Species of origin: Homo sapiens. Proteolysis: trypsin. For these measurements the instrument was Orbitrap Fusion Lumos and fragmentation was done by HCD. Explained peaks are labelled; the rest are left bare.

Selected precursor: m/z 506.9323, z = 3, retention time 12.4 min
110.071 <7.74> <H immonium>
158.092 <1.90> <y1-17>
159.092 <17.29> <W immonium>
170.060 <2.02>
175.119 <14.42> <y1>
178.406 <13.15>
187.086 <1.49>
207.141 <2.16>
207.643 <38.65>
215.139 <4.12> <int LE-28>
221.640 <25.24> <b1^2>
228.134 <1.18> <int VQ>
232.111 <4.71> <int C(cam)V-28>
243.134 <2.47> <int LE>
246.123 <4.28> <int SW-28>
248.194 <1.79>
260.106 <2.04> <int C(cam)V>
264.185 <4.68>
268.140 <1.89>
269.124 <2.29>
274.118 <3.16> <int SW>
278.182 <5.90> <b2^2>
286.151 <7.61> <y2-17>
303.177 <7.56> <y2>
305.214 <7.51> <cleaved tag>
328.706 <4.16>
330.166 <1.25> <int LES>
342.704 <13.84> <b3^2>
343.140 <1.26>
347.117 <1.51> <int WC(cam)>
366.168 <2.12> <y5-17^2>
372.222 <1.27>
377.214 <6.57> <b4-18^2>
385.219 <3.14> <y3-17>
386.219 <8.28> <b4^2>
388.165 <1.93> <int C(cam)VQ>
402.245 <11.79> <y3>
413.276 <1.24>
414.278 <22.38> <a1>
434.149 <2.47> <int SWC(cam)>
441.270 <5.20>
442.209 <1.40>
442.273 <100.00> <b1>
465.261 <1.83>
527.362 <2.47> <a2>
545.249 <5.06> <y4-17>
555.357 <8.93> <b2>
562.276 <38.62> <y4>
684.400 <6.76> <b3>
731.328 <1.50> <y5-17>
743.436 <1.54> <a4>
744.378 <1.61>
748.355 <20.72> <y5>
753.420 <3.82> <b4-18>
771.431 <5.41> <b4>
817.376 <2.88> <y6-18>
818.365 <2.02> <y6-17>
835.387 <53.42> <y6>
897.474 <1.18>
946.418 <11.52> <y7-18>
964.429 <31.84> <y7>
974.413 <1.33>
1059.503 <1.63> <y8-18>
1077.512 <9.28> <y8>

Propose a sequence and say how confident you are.
(tmtpro)-HLESWC(cam)VQR (near certain)